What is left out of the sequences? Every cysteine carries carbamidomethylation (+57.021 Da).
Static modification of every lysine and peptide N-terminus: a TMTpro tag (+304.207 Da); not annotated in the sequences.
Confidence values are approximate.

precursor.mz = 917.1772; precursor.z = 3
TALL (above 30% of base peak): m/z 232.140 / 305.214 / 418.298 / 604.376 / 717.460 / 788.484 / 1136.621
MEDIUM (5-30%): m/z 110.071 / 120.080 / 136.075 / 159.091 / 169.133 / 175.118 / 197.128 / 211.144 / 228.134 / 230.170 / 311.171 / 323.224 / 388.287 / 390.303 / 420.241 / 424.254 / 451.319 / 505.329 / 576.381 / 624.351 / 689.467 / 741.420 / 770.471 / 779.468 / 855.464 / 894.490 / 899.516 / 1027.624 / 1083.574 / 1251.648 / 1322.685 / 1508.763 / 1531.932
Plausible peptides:
#1 LWLPVNLTWADLEDKDGR (0.99)
Modified residues: only the fixed ones
Precursor mass error: +0.1 ppm
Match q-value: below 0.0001
Protein match: Ceramide synthase 2 (Cers2, Q924Z4)
Residues: 14-31
Ions assigned:
imm(W)	159.09
int(PV-CO)	169.13
y1	175.12
int(PV)	197.13
int(LP)	211.14
int(NL)	228.13
y2	232.14
cleaved tag	305.21
int(PVN)	311.17
a1	390.30
b1	418.30
int(LPVN)	424.25
a2	576.38
b2	604.38
a3	689.47
b3	717.46
y4	779.47
y5	894.49
b6	1027.62
y7	1136.62
y8	1251.65
y9	1322.69
y10	1508.76

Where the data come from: The sample derives from Mus musculus. Conditions of this sample: material: chondrocytes; extract: total protein (unenriched); fraction: 09. The peptides come from proteins digested with trypsin. Analysis was carried out on Orbitrap Fusion Lumos.